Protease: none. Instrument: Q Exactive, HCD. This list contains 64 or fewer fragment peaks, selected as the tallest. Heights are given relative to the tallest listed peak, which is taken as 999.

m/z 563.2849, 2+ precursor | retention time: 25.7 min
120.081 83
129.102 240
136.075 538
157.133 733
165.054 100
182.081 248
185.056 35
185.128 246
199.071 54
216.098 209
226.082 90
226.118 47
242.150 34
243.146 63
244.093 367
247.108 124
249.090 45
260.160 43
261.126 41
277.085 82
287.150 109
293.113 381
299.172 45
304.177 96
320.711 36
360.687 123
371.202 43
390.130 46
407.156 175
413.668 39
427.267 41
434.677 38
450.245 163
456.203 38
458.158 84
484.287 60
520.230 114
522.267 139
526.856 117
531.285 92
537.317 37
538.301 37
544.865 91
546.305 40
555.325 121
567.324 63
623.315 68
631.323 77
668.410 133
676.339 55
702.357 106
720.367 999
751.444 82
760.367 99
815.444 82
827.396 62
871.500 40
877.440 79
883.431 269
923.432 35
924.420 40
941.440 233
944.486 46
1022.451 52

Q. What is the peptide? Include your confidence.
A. ALNKQIM[Oxidation]EY
Certainty: secure

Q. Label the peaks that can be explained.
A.
ion	m/z
immonium Y	136.075
a2	157.133
y1	182.081
b2	185.128
y2-H2O	293.113
b3	299.172
internal-NKQ	371.202
b4	427.267
y3	458.158
internal-LNKQ	484.287
p-CH4SO^2	531.285
b5-H2O	537.317
b5-NH3	538.301
b5	555.325
b6	668.410
b7-CH4SO	751.444
b7	815.444
y6	827.396
y7-CH4SO	877.440
y7-H2O	923.432
y7-NH3	924.420
y7	941.440
b8	944.486